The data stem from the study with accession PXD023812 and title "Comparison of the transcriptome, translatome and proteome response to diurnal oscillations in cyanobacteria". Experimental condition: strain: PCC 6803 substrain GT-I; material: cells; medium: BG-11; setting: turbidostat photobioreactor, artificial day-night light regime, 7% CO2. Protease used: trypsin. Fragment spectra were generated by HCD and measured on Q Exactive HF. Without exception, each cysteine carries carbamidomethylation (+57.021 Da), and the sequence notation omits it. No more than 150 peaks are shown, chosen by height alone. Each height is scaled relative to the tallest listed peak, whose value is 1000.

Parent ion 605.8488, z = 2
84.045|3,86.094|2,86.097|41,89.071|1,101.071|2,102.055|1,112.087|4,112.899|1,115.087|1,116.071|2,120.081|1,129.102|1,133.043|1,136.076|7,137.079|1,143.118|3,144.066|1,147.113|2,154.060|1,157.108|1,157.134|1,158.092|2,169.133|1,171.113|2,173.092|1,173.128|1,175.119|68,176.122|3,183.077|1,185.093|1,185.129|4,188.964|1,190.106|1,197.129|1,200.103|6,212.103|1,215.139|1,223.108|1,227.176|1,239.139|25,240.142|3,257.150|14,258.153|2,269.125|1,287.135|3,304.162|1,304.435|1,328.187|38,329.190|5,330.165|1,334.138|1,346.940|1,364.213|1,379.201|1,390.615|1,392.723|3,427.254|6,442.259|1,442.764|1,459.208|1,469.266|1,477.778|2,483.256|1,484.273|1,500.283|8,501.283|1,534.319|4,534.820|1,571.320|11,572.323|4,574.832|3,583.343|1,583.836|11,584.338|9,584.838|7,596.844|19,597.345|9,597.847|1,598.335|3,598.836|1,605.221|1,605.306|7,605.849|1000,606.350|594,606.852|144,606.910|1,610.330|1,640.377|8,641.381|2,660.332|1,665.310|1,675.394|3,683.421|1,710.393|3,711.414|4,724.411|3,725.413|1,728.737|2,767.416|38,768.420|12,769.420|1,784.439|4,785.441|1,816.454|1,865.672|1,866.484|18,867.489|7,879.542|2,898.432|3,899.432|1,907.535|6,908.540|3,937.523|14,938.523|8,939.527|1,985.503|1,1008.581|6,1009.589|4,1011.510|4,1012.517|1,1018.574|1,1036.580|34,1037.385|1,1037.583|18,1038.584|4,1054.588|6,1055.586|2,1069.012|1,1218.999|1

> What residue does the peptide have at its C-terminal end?
Arginine (R).

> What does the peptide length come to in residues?
Peptide length = 11 residues.

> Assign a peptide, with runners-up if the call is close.
[Acetyl]-TIAVGRAPVER (0.99)

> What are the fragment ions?
ion	m/z
y1	175.119
y2	304.162
y4	500.283
y5	571.320
y6++	364.213
y7	784.439
y7++	392.723
y8++	442.259
y9++	477.778
y10++	534.319
b1	144.066
b2	257.150
b3	328.187
b4	427.254
b5	484.273
b6	640.377
b7	711.414
b9	907.535
b10	1036.580
y1-H2O	157.108
y1-NH3	158.092
y2-NH3	287.135
y4-NH3	483.256
y6-NH3	710.393
y7-NH3	767.416
y8-NH3	866.484
y9-NH3	937.523
y9-NH3++	469.266
b2-H2O	239.139
b10-H2O	1018.574
a1	116.071
a7	683.421
a9	879.542
a10	1008.581
prec-H2O++	596.844
prec++	605.849
int AV-CO	143.118
int IA-CO	157.134
int PV-CO	169.133
int AV	171.113
int IA	185.129
int PV	197.129
E-H2O immonium	84.045
L/I immonium	86.097
E immonium	102.055
R-NH3 immonium	112.087
y1 iso1	176.122
b2-H2O iso1	240.142
b2 iso1	258.153
b3 iso1	329.190
y8++ iso1	442.764
y4 iso1	501.283
y10++ iso1	534.820
y5 iso1	572.323
prec-H2O++ iso1	597.345
prec-H2O++ iso2	597.847
prec++ iso1	606.350
prec++ iso2	606.852
b6 iso1	641.381
y7-NH3 iso1	768.420
y7-NH3 iso2	769.420
y7 iso1	785.441
y8-NH3 iso1	867.489
b9 iso1	908.540
y9-NH3 iso1	938.523
y9-NH3 iso2	939.527
a10 iso1	1009.589
b10 iso1	1037.583
b10 iso2	1038.584

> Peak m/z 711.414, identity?
m/z 711.414 is due to b7, that is, the first 7 residues (TIAVGRA), charge 1+.

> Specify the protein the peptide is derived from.
Photosystem II D2 protein (psbD, P09192), residues 2 to 12.

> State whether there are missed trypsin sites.
Cleavage was missed after R6, for a total of 1.